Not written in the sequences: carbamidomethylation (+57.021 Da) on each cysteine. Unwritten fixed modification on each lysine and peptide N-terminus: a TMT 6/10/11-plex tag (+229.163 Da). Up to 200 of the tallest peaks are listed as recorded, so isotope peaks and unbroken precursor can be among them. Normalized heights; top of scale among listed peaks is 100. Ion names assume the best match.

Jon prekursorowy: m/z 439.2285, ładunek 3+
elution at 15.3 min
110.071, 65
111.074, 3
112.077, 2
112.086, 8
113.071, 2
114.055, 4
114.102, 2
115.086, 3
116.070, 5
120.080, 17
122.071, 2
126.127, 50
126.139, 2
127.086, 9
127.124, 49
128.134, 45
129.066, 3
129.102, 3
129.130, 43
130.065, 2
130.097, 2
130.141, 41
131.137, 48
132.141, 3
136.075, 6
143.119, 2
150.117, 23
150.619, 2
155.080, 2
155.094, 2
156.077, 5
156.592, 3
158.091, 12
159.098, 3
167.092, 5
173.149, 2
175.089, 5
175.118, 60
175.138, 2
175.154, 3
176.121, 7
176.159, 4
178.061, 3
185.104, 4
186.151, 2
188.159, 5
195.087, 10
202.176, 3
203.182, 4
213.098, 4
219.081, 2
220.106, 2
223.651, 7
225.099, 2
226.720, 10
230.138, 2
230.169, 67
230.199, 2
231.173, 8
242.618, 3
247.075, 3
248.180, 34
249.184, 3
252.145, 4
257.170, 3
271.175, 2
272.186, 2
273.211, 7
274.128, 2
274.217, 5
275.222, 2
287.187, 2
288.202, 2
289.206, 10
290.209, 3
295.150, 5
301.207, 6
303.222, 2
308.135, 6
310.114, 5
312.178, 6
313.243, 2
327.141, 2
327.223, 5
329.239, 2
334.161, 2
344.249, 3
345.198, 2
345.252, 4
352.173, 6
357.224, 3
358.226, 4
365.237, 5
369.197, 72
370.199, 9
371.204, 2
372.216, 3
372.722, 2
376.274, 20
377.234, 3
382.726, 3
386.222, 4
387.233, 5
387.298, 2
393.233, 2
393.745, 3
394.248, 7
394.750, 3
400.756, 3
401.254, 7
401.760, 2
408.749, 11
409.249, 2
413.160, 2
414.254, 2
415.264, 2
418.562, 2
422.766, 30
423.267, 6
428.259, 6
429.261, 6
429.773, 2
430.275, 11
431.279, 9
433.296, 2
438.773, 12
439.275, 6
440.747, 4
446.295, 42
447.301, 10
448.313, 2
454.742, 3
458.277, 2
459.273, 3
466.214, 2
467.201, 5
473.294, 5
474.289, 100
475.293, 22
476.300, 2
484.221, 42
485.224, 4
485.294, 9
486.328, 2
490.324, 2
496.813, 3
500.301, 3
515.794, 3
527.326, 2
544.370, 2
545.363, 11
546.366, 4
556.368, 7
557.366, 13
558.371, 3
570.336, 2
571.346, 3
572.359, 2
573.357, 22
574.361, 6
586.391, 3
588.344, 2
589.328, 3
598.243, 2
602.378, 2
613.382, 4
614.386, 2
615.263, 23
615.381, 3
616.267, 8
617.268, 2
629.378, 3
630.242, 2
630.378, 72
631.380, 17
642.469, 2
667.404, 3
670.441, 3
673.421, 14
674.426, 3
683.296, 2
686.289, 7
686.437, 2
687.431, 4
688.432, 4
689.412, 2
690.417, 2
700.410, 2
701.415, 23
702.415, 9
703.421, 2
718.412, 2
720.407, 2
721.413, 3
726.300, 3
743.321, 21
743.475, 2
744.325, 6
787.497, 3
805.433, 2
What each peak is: 175.118 -> y1 | 312.178 -> y2 | 156.592 -> y2^2 | 369.197 -> y3 | 185.104 -> y3^2 | 484.221 -> y4 | 242.618 -> y4^2 | 615.263 -> y5 | 308.135 -> y5^2 | 743.321 -> y7 | 327.223 -> b1 | 474.289 -> b2 | 573.357 -> b3 | 630.378 -> b4 | 701.415 -> b5 | 158.091 -> y1-NH3 | 295.150 -> y2-NH3 | 352.173 -> y3-NH3 | 466.214 -> y4-H2O | 467.201 -> y4-NH3 | 598.243 -> y5-NH3 | 726.300 -> y7-NH3 | 446.295 -> a2 | 545.363 -> a3 | 602.378 -> a4 | 673.421 -> a5 | 129.066 -> int. GA | 167.092 -> int. GH-CO | 195.087 -> int. GH | 219.081 -> int. MD-CO | 247.075 -> int. MD | 310.114 -> int. DGH | 110.071 -> immonium H | 112.086 -> immonium R-NH3 | 120.080 -> immonium F | 230.169 -> intact tag | 126.127 -> reporter ion | 127.124 -> reporter ion | 128.134 -> reporter ion | 129.130 -> reporter ion | 130.141 -> reporter ion | 131.137 -> reporter ion | 111.074 -> immonium H 13C | 132.141 -> reporter ion 13C | 159.098 -> y1-NH3 13C | 176.121 -> y1 13C | 231.173 -> intact tag 13C | 370.199 -> y3 13C | 371.204 -> y3 13C2 | 447.301 -> a2 13C | 475.293 -> b2 13C | 476.300 -> b2 13C2 | 485.224 -> y4 13C | 546.366 -> a3 13C | 574.361 -> b3 13C | 616.267 -> y5 13C | 617.268 -> y5 13C2 | 631.380 -> b4 13C | 674.426 -> a5 13C | 702.415 -> b5 13C | 703.421 -> b5 13C2 | 744.325 -> y7 13C
Sequences that fit:
* PFVGAMDGHR: firm, 99%
Molecular formula: C55[13C]4H91N16[15N]O15S | Precursor mass error: -5.2 ppm | Matched intensity: 67% | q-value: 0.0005 | Neutral mass: 1314.664 Da | Order taken from the database: none

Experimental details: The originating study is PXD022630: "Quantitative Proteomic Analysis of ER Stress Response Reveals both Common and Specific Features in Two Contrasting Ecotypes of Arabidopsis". This one is from Arabidopsis thaliana. Sample conditions: material: whole seedlings. enzyme=trypsin. Fragmentation by HCD; spectra measured on Q Exactive.